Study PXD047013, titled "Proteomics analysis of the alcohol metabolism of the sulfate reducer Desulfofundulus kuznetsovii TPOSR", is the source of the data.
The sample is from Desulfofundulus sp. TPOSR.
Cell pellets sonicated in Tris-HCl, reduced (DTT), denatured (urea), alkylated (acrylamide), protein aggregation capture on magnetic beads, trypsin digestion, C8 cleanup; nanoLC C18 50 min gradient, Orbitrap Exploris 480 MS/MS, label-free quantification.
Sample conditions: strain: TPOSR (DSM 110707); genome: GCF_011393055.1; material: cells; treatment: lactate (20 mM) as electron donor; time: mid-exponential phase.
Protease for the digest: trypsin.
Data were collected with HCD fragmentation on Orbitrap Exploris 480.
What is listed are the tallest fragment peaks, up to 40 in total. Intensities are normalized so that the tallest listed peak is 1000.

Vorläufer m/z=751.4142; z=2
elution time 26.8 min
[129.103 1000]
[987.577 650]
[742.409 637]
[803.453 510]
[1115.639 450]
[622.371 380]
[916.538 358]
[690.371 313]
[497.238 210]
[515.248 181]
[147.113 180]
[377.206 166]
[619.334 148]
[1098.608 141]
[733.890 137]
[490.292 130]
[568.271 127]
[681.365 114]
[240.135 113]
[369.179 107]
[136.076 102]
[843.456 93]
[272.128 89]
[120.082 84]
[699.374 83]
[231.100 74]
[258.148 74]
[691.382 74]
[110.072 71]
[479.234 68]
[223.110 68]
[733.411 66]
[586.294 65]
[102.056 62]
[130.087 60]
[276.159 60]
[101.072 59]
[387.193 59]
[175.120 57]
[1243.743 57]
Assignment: EEKQAILAELTEK
Estimated confidence: 0.99
Alternative assignments: -
Modified residues: none
Formula: C65H112N16O24
Calculated monoisotopic mass: 1500.8035 Da
Error: +6.9 ppm
Explained intensity: 86%
Bonds covered: 11 of 12
Protein match: Large ribosomal subunit protein uL10 (rplJ, A0A1M6LZF4)
Location: 5-17
Order taken from the database: none
Assigned peaks: y1 at 147.113, y2 at 276.159, y3 at 377.206, y4 at 490.292, y5 at 619.334, y6 at 690.371, y7 at 803.453, y8 at 916.538, y9 at 987.577, y10 at 1115.639, y11 at 1243.743, y11^2 at 622.371, b3 at 387.193, b4 at 515.248, b5 at 586.294, b6 at 699.374, y1-H2O at 129.103, y1-NH3 at 130.087, y2-H2O at 258.148, y10-NH3 at 1098.608, b3-H2O at 369.179, b4-H2O at 497.238, b5-H2O at 568.271, b6-H2O at 681.365, a1 at 102.056, a2 at 231.100, prec-H2O^2 at 742.409, immonium Q at 101.072